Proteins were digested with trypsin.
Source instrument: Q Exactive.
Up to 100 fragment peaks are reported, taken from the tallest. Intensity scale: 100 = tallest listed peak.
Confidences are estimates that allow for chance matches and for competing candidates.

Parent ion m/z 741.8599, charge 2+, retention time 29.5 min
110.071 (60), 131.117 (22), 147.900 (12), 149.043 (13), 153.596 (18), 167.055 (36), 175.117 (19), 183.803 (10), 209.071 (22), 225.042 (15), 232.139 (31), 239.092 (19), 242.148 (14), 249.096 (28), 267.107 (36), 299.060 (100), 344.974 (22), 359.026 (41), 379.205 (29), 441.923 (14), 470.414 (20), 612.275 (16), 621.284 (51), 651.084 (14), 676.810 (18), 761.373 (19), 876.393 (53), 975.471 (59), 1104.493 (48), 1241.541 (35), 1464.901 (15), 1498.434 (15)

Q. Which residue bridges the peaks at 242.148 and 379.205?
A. The interval measures 137.057 and matches histidine (H), residue mass 137.059.

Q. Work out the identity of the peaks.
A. imm(H) at 110.071, y9 at 975.471, y8 at 876.393, y11^2 at 621.284, y10 at 1104.493, HE internal at 267.107, y2 at 232.139, b3 at 379.205, HE-H2O internal at 249.096, y1 at 175.117, y7 at 761.373, y12-NH3^2 at 676.810, y11-H2O^2 at 612.275, b2 at 242.148

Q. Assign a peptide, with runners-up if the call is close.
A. IQHEVDETLGEGR
Reliability: 0.99

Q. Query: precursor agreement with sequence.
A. theoretical_mz=741.8628; error=-3.9 ppm.

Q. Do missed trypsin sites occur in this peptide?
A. None.